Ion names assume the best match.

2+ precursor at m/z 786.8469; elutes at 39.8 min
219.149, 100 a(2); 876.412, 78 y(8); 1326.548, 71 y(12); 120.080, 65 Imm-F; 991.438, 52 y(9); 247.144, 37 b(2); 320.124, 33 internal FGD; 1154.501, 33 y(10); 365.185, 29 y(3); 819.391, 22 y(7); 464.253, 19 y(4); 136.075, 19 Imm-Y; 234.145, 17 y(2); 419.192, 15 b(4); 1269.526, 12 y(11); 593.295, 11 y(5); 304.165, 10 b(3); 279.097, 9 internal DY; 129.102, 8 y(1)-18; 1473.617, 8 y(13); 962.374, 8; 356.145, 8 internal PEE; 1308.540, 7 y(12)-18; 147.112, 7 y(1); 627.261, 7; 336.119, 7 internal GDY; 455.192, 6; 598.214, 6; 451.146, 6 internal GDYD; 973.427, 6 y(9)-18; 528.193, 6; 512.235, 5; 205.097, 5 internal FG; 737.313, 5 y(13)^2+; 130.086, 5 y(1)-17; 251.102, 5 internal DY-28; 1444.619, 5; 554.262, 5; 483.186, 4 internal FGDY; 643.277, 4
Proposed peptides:
1. VFGDYDGPEEVMSK: almost certain
PTMs: none
Chemical formula: C69H101N15O25S
Calculated mass: 1571.6814 Da
Error: -1.4 ppm
Matched intensity: 93%
Bonds covered: 12 of 13
Observed mass: 1571.679 Da

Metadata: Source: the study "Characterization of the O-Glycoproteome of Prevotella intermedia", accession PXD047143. The sample was sourced from Prevotella intermedia ATCC 25611 = DSM 20706. The digesting enzyme was trypsin. Run on Orbitrap Fusion Lumos.